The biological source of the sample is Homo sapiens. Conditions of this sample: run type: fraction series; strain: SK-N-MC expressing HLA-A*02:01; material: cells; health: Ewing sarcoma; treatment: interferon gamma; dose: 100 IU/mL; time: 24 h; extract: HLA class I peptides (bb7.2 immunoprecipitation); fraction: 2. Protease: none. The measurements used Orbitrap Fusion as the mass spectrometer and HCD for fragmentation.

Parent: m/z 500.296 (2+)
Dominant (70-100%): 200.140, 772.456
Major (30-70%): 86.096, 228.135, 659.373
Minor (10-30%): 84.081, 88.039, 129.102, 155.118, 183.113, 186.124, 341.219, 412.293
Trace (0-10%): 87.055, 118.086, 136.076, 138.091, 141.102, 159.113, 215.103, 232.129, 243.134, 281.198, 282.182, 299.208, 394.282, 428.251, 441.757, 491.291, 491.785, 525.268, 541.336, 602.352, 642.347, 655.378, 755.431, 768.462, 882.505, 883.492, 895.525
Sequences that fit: {"NLIGKIENV": "99%"}
PTMs: none
Calculated monoisotopic mass: 998.5760 Da
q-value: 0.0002
Species: Homo sapiens
Observed mass: 998.577 Da
Matched peaks: 200.14: a2, 772.46: y7, 659.37: y6, 86.10: imm. L/I, 228.14: b2, 341.22: b3, 186.12: internal GK, 412.29: internal LIGK, 84.08: imm. K-NH3, 299.21: internal IGK, 232.13: y2, 491.79: precursor-NH3++, 428.25: internal GKIE, 768.46: b7, 87.06: a1, 118.09: y1, 755.43: y7-NH3, 491.29: precursor-H2O++, 215.10: y2-NH3, 882.51: b8, 642.35: y6-NH3, 602.35: y5, 243.13: internal IE, 441.76: b8++